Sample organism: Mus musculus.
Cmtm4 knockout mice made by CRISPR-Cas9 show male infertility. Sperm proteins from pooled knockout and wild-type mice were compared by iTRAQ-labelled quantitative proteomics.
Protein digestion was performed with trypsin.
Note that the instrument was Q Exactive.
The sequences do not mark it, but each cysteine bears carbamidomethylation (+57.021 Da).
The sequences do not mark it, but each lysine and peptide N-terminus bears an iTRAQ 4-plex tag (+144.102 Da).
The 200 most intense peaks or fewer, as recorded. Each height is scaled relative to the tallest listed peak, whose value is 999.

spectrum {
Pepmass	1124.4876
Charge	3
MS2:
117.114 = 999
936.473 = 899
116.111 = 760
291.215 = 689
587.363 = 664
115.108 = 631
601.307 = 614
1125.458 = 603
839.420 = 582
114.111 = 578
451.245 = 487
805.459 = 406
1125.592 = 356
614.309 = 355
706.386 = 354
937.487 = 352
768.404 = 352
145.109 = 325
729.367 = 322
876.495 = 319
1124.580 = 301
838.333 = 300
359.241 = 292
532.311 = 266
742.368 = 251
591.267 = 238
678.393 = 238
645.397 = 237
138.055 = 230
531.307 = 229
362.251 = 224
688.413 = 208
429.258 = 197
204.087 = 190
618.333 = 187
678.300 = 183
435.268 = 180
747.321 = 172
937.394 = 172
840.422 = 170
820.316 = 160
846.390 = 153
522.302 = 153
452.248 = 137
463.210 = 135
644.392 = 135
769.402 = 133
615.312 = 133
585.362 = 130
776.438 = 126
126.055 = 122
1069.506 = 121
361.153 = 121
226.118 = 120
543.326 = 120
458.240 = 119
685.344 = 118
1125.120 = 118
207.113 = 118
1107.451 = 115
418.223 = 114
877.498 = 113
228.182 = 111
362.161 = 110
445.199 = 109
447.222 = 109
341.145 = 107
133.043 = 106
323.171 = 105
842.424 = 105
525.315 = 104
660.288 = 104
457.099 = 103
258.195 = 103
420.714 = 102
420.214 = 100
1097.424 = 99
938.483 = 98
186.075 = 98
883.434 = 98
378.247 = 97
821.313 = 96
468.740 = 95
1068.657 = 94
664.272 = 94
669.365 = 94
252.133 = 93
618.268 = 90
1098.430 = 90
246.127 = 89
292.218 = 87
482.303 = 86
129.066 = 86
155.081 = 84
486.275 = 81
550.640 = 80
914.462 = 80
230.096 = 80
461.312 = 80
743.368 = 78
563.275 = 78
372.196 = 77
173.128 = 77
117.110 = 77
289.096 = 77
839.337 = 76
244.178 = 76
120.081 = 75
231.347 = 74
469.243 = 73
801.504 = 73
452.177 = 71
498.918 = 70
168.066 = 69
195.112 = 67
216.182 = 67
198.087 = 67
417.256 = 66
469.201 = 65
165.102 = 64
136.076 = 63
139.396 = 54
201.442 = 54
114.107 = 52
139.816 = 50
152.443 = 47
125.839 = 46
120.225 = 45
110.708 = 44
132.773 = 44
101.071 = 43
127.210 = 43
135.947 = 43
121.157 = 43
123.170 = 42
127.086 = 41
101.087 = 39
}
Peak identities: y1 = 291.215, y2 = 451.245, y3 = 614.309, y4 = 685.344, y5 = 742.368, y6 = 839.420, y6++ = 420.214, y7 = 936.473, y7++ = 468.740, b2 = 362.161, b3 = 463.210, b4 = 591.267, b5 = 678.300, b6 = 838.333, b7 = 937.394, b8 = 1097.424, b3-H2O = 445.199, b5-H2O = 660.288, b6-H2O = 820.316, a4 = 563.275, int(PGA) = 226.118, int(PPG) = 252.133, int(PPGA) = 323.171, int(VCT) = 361.153, imm Q = 101.071, imm F = 120.081, imm C(cam) = 133.043, imm Y = 136.076, cleaved tag = 145.109, tag reporter = 114.107, tag reporter = 114.111, tag reporter = 115.108, tag reporter = 116.111, tag reporter = 117.110, tag reporter = 117.114, y1 isotope = 292.218, y6++ isotope = 420.714, y2 isotope = 452.248, y7++ isotope = 469.243, y3 isotope = 615.312, y5 isotope = 743.368, b6-H2O isotope = 821.313, b6 isotope = 839.337, y6 isotope = 840.422, b8 isotope = 1098.430
Sequences that fit:
#1 GCTQSCVCTGGSIQCLSFQCPPGAYCK, 0.99
Chemical formula: C132[13C]6H219N39[15N]2O45S6
Precursor error: -4.9 ppm
Matched intensity: 44%
Cleavages seen: 14 of 26
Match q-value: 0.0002